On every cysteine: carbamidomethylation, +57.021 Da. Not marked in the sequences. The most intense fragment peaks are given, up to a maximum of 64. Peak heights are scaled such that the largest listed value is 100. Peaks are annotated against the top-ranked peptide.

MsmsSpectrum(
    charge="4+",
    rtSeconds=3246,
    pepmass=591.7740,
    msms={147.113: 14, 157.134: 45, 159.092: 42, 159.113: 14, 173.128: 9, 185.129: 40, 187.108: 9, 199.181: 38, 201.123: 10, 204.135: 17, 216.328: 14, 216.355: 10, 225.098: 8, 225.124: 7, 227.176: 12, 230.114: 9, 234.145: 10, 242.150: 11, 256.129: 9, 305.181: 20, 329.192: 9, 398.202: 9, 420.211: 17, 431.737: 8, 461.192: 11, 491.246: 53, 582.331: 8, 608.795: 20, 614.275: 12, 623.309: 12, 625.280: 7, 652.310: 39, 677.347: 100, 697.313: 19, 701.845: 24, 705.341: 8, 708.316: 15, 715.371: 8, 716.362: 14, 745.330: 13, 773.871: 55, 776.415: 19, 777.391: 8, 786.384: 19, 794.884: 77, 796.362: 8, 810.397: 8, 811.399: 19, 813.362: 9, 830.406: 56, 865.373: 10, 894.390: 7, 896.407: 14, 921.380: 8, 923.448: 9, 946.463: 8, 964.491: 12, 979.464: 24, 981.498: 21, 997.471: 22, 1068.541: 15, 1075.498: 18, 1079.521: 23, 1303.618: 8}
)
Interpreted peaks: b11-18(2+) at 608.80 | y2 at 204.14 | y19(3+) at 708.32 | y1 at 147.11 | y11(2+) at 614.28 | b2 at 242.15 | y8 at 865.37 | y2-17 at 187.11 | y14-17(2+) at 796.36 | y7 at 705.34 | b2-17 at 225.12
Peptide matches:
* LQNGDLDHMIPQHCSGELDGK (90%)
Modified residues: only the fixed ones; Chemical formula: C97H154N30O35S2; Theoretical neutral mass: 2363.0634 Da; Precursor error: +1.5 ppm; Backbone bonds with an ion: 6 of 20; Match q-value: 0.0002; Organism: Bos taurus; Neutral mass: 2363.067 Da
Looks chimeric with: LAWVSHDSTVSVADASK (3+), giving b2 at 185.13 | y2 at 234.15 | y3 at 305.18 | y4 at 420.21 | y5 at 491.25 | y7 at 677.35 | y8 at 776.42 | y10 at 964.49 | b9 at 997.47 | y11 at 1079.52 | y13 at 1303.62

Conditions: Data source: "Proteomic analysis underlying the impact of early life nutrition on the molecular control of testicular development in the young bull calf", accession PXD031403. Sampled organism(s): Bos taurus. Recorded for this sample: material: testes parenchyma. Digestion protease: trypsin. Instrument = Q Exactive; fragmentation = HCD.